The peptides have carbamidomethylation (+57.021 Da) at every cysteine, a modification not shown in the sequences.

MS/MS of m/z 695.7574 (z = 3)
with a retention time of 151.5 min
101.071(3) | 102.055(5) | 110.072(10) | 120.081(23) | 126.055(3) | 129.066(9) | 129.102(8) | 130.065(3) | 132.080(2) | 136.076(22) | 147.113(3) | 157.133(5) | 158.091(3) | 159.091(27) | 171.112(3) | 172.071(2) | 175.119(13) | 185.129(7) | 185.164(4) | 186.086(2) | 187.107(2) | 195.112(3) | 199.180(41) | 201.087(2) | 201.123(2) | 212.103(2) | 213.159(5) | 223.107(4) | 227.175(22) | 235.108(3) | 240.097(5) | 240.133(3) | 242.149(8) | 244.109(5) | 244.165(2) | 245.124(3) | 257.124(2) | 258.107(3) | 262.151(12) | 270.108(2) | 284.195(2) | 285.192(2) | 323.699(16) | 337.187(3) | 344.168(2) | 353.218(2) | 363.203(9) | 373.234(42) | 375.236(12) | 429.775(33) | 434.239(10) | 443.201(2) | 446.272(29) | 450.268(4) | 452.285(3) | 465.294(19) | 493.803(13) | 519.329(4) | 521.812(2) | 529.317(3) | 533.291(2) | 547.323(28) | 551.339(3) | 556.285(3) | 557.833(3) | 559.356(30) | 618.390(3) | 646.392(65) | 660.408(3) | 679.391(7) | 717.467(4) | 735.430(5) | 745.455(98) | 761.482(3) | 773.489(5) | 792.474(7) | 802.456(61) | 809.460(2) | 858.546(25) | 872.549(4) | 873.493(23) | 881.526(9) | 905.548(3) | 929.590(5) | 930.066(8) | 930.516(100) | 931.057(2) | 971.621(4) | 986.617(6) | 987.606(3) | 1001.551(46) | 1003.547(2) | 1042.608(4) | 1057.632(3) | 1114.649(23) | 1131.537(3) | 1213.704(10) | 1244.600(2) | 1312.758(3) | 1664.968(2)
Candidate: LLPPPAALVVLAGAGWIALSR
ID confidence: near certain
Molecular formula: C100H165N25O23 | Error: -0.3 ppm | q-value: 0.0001 | Organism: Mus musculus | Neutral mass: 2084.250 Da | Order not fixed by the main ion series: P5-A7, G15-W16
Annotated peaks:
int AG-28: 101.071
int AG: 129.066
int AL-28: 157.133
y1-17: 158.091
immonium W: 159.091
y1: 175.119
int AL: 185.129
int LV-28: 185.164
int GAG: 186.086
int PP: 195.112
a2: 199.180
int LS: 201.123
int LV: 213.159
b2: 227.175
int PAA: 240.133
int LAG: 242.149
int GW: 244.109
y2-17: 245.124
int AGAG: 257.124
y2: 262.151
int ALV: 284.195
int PPAA: 337.187
int PAAL: 353.218
int PPPA: 363.203
y3: 375.236
int PPPAA: 434.239
y4: 446.272
int PPAAL: 450.268
int PAALV: 452.285
int PPPAAL: 547.323
y5: 559.356
b7: 660.408
b8: 773.489
y7: 802.456
y8: 873.493
y18(2+): 881.526
y9: 930.516
b10: 971.621
y10: 1001.551
y11: 1114.649
y12: 1213.704
y13: 1312.758
y17: 1664.968

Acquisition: Organism of origin: Mus musculus. Experimental condition: genotype: wild type; material: kidney; extract: integral membrane fraction (carbonate-extracted); time: adult. The protein sample was treated with trypsin for digestion.